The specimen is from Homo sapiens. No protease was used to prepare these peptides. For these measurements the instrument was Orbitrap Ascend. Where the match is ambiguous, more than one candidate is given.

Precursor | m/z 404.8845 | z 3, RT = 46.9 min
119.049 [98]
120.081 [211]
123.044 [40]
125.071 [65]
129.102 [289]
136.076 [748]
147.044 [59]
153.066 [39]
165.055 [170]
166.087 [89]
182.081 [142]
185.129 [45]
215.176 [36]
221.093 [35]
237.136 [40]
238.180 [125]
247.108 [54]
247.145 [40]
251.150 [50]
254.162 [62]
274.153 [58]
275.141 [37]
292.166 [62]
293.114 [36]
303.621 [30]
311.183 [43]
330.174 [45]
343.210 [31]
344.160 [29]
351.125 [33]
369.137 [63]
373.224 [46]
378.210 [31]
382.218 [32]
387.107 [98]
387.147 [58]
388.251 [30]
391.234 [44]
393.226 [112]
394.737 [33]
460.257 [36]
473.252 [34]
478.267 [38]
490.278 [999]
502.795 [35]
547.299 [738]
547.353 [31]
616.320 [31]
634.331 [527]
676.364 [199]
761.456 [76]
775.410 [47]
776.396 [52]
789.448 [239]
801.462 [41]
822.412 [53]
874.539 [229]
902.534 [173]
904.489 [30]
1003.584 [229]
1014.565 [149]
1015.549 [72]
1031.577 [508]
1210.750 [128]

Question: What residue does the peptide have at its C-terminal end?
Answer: Phenylalanine, written F.

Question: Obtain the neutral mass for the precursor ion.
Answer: That works out to 1211.632 Da: (m/z − 1.00728) × 3.

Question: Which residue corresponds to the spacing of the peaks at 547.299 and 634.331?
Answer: It works out to 87.032, which fits serine (S) (residue mass 87.032).

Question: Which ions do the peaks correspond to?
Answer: imm(F) (120.08); imm(Y) (136.08); y1 (166.09); int(PR) (254.16); y5++ (274.15); b2-NH3 (275.14); b2 (292.17); int(GPR) (311.18); b3-H2O (373.22); int(GPRA) (382.22); b3 (391.23); y3 (393.23); b4-H2O (460.26); y4-NH3 (473.25); b4 (478.27); y4 (490.28); y5 (547.30); y6-H2O (616.32); y6 (634.33); y8 (822.41)

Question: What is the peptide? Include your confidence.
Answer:
  YKVSTSGPRAF, probability 0.99

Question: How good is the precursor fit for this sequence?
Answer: Expected m/z 404.8839; deviation +1.5 ppm.

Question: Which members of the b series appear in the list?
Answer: b2, b3 and b4.

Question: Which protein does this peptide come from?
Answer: Keratin, type II cytoskeletal 8 (KRT8, P05787), residues 10 to 20.

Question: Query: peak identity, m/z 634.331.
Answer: The peak at m/z 634.331 is assigned to y6, which represents the last 6 residues (SGPRAF), charge 1+.